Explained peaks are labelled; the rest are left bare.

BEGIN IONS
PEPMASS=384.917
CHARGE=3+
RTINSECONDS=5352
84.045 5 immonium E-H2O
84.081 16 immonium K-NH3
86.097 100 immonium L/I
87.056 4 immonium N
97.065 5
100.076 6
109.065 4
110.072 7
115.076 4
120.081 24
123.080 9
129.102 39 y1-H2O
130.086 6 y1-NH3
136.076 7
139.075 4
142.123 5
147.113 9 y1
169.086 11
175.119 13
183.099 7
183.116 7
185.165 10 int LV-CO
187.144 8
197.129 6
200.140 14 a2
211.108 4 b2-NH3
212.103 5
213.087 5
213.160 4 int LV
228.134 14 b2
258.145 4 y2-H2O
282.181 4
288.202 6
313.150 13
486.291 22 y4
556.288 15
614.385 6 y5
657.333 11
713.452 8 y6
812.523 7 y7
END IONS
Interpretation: LNLVVKPLEK
Reliability: 99%
PTMs: none | Elemental formula: C54H97N13O14 | Explained intensity: 59% | Precursor neutral mass: 1151.729 Da

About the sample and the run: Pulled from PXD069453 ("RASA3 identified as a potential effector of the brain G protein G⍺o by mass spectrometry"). Species of origin: Mus musculus. The sample: material: whole brain lysate immunoprecipitate; treatment: anti-Gαo IP, GDP; dose: 100 µM nucleotide; extract: gel plug in-gel tryptic digest. The protease here was trypsin. The mass spectrometer was Q Exactive Plus.